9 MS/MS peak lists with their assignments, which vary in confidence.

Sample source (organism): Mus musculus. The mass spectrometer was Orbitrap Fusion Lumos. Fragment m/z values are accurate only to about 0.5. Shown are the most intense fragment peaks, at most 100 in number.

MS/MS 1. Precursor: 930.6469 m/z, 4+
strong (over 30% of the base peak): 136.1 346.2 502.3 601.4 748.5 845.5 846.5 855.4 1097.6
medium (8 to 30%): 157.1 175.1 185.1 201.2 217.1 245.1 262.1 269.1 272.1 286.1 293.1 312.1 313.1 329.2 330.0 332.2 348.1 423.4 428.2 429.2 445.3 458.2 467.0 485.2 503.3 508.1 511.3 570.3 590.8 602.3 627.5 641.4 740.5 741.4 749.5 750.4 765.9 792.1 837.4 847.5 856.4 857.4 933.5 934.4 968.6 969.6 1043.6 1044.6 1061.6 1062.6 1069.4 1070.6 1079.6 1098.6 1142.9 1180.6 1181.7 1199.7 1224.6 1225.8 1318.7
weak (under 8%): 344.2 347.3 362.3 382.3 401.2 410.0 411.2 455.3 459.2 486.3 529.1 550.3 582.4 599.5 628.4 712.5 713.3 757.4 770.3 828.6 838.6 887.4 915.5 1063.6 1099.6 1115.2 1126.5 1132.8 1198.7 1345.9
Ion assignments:
ion	m/z
imm Y	136.1
y(1)-H2O	157.1
y(1)	175.1
y(2)-NH3	272.1
b(2)	286.1
y(3)-NH3	329.2
y(3)	346.2
y(8)++	423.4
y(4)	445.3
y(9)++	467.0
y(5)	502.3
y(5) 13C	503.3
y(6)	601.4
y(6) 13C	602.3
b(5)	627.5
b(5) 13C	628.4
a(6)	712.5
b(6)	740.5
y(7)	748.5
y(7) 13C	749.5
b(13)++	765.9
b(7)-H2O	837.4
y(8)	845.5
y(8) 13C	846.5
b(7)	855.4
b(7) 13C	856.4
y(9)-NH3	915.5
b(8)	968.6
b(8) 13C	969.6
y(10)-H2O	1043.6
y(10)	1061.6
b(9)-H2O	1079.6
b(9)	1097.6
b(9) 13C	1098.6
b(10)-H2O	1180.6
b(10)-H2O 13C	1181.7
b(10)	1198.7
b(22)-H3PO4++	1199.7
y(11)	1224.6
y(11) 13C	1225.8
Proposed peptide: ERPPFIDLETFNAGS(+79.97)DAGS(+79.97)DSEYESPFVGVGNR
P(correct): 30%
Close rivals: ERPPFIDLETFNAGS(+79.97)DAGSDS(+79.97)EYESPFVGVGNR - 25%; ERPPFIDLET(+79.97)FNAGSDAGS(+79.97)DSEYESPFVGVGNR - 15%; ERPPFIDLET(+79.97)FNAGSDAGSDS(+79.97)EYESPFVGVGNR - 15%
The fragments leave the site open.
Species: Mus musculus

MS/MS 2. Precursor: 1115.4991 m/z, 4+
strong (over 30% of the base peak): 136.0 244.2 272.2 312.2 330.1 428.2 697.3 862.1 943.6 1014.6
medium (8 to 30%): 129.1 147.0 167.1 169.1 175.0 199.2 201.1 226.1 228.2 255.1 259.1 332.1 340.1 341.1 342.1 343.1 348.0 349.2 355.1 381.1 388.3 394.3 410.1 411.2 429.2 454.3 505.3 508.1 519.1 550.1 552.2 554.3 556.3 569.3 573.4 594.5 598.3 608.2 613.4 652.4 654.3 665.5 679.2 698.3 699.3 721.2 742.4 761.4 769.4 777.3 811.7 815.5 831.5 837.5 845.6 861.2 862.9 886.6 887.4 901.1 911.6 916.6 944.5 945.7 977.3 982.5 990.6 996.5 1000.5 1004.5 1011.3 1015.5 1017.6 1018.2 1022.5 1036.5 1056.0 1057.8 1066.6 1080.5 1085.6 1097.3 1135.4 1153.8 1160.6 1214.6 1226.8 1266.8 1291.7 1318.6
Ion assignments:
ion	m/z
y(1)	175.0
y(2)	272.2
y(3)	343.1
b(8)++	454.3
b(10)++	554.3
y(6)	556.3
b(5)	569.3
y(7)	613.4
b(6)	697.3
b(6) 13C	698.3
y(8)	742.4
b(16)++	815.5
y(10)	886.6
y(11)	943.6
y(11) 13C	944.5
y(12)-H2O or b(28)+++	996.5
y(12)	1014.6
y(12) 13C	1015.5
b(9)	1036.5
y(13)	1085.6
b(11)-H2O	1160.6
y(14)	1214.6
b(12)	1291.7
Proposed peptide: HSQDTQPLEAALGS(+79.97)GGVT(+79.97)PERPPSATIEEEEAAGGSEGGGVAPR
P(correct): 40%
Close rivals: HSQDTQPLEAALGSGGVT(+79.97)PERPPS(+79.97)ATIEEEEAAGGSEGGGVAPR - 20%; HSQDTQPLEAALGS(+79.97)GGVTPERPPS(+79.97)ATIEEEEAAGGSEGGGVAPR - 15%; HSQDTQPLEAALGSGGVT(+79.97)PERPPSAT(+79.97)IEEEEAAGGSEGGGVAPR - 15%
The fragments leave the site open.
Species: Mus musculus

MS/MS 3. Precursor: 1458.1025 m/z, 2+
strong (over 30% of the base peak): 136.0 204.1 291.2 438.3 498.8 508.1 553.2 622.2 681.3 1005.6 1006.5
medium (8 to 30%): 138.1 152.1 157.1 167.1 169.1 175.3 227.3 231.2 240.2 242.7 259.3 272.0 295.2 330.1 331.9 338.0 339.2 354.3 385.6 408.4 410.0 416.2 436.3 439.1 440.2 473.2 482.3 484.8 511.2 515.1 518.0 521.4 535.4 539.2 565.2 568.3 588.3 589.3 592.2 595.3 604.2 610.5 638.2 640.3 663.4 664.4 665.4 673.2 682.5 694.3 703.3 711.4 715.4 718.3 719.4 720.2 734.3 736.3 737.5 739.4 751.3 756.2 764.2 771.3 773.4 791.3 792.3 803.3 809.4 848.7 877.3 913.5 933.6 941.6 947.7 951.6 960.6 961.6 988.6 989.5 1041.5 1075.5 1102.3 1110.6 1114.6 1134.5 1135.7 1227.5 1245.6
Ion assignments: none made
Proposed peptide: no confident match

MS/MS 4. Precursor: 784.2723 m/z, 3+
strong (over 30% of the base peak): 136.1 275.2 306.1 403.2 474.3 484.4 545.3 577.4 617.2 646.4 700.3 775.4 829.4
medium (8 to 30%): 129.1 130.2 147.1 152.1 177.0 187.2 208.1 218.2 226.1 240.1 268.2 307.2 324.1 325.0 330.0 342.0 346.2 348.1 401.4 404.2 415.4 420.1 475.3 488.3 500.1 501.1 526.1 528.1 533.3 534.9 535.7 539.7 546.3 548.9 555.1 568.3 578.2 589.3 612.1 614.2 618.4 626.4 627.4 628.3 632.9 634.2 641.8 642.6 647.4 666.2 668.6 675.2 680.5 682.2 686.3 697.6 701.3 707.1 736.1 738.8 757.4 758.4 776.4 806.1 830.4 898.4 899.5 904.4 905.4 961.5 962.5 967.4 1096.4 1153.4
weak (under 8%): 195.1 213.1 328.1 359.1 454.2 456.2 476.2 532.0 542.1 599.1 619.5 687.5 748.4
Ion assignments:
ion	m/z
y(1)-H2O	129.1
y(1)	147.1
y(2)	218.2
y(3)	275.2
y(4)-H2O	328.1
y(4)	346.2
b(3)	359.1
y(5)	403.2
y(5) 13C	404.2
y(6)-H2O	456.2
y(6)	474.3
y(6) 13C	475.3
b(4)	488.3
y(7)	545.3
y(7) 13C	546.3
a(5)	589.3
b(5)	617.2
b(5) 13C	618.4
y(8)-H2O	628.3
y(8)	646.4
y(8) 13C	647.4
b(11)-H3PO4++	675.2
b(6)-H3PO4	700.3
b(6)-H3PO4 13C	701.3
y(9)-H2O	757.4
y(9)-H2O 13C	758.4
y(9)	775.4
y(9) 13C	776.4
b(7)-H3PO4	829.4
b(7)-H3PO4 13C	830.4
y(10)	904.4
y(11)	961.5
y(11) 13C	962.5
Proposed peptide: SDREET(+79.97)ES(+79.97)S(+79.97)EGEETAAGAGAK
P(correct): 95%
Calculated mass: 2349.7924 Da | Species: Mus musculus | Residues the ladder does not order: S1-R3, T6-E10

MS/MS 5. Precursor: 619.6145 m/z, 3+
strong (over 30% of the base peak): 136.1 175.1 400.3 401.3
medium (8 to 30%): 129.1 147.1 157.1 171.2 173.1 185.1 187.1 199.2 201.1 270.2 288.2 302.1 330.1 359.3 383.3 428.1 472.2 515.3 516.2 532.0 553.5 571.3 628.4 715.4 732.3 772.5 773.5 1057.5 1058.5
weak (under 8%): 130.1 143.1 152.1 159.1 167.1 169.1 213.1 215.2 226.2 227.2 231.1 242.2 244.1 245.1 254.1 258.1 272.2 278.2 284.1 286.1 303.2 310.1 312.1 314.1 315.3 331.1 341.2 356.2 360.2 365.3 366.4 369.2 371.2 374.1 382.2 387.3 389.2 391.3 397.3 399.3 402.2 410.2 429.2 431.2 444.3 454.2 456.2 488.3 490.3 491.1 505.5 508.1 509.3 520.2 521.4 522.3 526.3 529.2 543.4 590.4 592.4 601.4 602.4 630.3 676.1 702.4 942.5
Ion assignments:
ion	m/z
a(2)	147.1
b(2)-H2O or y(1)-H2O	157.1
y(1) or b(2)	175.1
b(3)-H2O	270.2
b(3)	288.2
b(4)-H2O	341.2
b(4)	359.3
y(3)-NH3	383.3
y(3)	400.3
y(3) 13C	401.3
b(5)	488.3
y(4)	515.3
y(4) 13C	516.2
b(6)-H2O	571.3
y(5)	628.4
b(7)	702.4
y(6)	715.4
y(7)	772.5
y(7) 13C	773.5
y(9)-H3PO4	942.5
y(10)-H3PO4	1057.5
y(10)-H3PO4 13C	1058.5
Proposed peptide: SSLAETLDST(+79.97)GSLDPQR
P(correct): 65%
Close rivals: SSLAETLDS(+79.97)TGSLDPQR - 30%
The fragments leave the site open.
Species: Mus musculus

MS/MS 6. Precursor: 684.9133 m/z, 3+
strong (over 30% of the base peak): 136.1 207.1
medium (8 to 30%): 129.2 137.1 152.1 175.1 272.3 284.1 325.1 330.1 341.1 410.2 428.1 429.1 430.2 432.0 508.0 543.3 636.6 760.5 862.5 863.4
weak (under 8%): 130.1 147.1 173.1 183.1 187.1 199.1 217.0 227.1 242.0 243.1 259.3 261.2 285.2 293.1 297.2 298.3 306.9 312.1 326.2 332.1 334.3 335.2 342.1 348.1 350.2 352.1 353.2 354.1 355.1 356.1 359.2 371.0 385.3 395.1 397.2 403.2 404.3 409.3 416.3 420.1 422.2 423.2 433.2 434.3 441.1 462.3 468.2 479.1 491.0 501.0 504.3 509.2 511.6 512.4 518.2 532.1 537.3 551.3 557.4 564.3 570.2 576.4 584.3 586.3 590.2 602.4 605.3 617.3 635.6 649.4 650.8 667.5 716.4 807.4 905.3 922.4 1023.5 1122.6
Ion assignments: none made
Proposed peptide: unidentified

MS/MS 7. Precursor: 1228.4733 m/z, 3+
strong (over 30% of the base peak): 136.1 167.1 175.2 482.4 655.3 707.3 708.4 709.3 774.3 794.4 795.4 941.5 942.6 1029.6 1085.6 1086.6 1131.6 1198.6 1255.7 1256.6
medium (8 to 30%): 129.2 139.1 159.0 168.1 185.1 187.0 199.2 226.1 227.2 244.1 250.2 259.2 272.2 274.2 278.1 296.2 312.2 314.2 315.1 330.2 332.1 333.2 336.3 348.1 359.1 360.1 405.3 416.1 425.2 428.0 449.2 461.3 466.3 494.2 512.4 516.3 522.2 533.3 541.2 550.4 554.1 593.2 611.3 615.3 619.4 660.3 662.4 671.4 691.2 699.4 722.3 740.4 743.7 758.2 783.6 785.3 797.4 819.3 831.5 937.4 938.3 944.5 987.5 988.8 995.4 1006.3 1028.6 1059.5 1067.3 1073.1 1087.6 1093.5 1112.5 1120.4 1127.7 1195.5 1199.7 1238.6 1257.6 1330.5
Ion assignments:
ion	m/z
imm Y	136.1
y(1)	175.2
b(2)-H2O	226.1
b(2)-NH3	227.2
b(2)	244.1
b(5)++	330.2
b(3)	359.1
y(3)	466.3
a(4)	494.2
b(4)	522.2
b(11)-H3PO4++	655.3
y(6)	707.3
b(6)	774.3
y(7)	794.4
b(7)	937.4
b(7) 13C	938.3
y(8)	941.5
b(8)-H3PO4	1006.3
y(9)	1028.6
y(10)	1085.6
b(9)-H3PO4	1093.5
y(11)	1198.6
y(11) 13C	1199.7
y(12)	1255.7
y(12) 13C	1256.6
Proposed peptide: NEDYHDYS(+79.97)STDVSPEES(+79.97)PSEGLGSFSPGSYQR
P(correct): 20%
Close rivals: NEDYHDYSS(+79.97)TDVSPEES(+79.97)PSEGLGSFSPGSYQR - 20%; NEDYHDYSSTDVS(+79.97)PEES(+79.97)PSEGLGSFSPGSYQR - 20%; NEDYHDYSST(+79.97)DVSPEES(+79.97)PSEGLGSFSPGSYQR - 15%
The fragments leave the site open.

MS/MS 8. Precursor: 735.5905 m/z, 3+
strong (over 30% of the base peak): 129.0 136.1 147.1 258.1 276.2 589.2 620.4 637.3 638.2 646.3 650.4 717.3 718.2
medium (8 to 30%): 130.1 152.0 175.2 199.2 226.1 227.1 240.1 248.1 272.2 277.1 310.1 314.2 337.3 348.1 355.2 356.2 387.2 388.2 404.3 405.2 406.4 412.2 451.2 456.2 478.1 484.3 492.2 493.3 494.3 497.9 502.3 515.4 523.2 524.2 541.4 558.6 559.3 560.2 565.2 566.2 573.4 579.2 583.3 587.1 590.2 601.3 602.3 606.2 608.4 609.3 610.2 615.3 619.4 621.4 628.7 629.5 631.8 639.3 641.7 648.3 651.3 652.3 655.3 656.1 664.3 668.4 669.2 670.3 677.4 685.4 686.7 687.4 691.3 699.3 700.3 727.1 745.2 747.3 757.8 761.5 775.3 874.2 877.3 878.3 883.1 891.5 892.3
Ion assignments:
ion	m/z
y(1)-H2O	129.0
y(1)	147.1
b(2)	226.1
y(2)	276.2
b(3)	355.2
y(3)	405.2
y(4)	502.3
y(5)	559.3
y(6)	646.3
y(11)++	677.4
y(7)	775.3
Proposed peptide: KPES(+79.97)SKDS(+79.97)S(+79.97)EDESGPEEK
P(correct): 35%
Close rivals: KPESS(+79.97)KDS(+79.97)S(+79.97)EDESGPEEK - 25%; KPES(+79.97)S(+79.97)KDSS(+79.97)EDESGPEEK - 15%; KPES(+79.97)S(+79.97)KDS(+79.97)SEDESGPEEK - 15%
The fragments leave the site open.
Species: Mus musculus

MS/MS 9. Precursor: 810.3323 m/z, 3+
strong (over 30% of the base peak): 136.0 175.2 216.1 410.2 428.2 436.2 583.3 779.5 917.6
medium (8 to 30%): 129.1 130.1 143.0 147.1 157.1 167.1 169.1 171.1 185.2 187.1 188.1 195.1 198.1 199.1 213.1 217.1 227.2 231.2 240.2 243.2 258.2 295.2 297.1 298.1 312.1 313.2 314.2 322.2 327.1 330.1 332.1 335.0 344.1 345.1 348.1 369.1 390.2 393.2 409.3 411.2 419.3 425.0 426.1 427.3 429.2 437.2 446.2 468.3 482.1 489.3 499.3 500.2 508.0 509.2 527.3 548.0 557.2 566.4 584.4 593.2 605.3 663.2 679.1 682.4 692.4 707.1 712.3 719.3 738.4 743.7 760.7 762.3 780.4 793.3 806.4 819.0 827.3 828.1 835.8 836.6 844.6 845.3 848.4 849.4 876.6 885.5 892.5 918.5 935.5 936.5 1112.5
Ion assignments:
ion	m/z
y(1)-H2O	157.1
y(1)	175.2
a(2)	188.1
b(2)-H2O	198.1
b(2)	216.1
y(2)	322.2
b(4)-H2O	428.2
y(3)	436.2
y(3) 13C	437.2
b(4)	446.2
b(5)-H2O	527.3
y(4)	583.3
y(4) 13C	584.4
y(5)	682.4
b(7)-NH3	712.3
y(6)	779.5
y(6) 13C	780.4
y(8)-H3PO4	935.5
Proposed peptide: NTETVPSQNNSGS(+79.97)SS(+79.97)PVFNFR
P(correct): 30%
Close rivals: NTETVPSQNNS(+79.97)GSSS(+79.97)PVFNFR - 30%; NTETVPS(+79.97)QNNSGSSS(+79.97)PVFNFR - 15%; NTETVPSQNNSGSS(+79.97)S(+79.97)PVFNFR - 10%
The fragments leave the site open.
Species: Mus musculus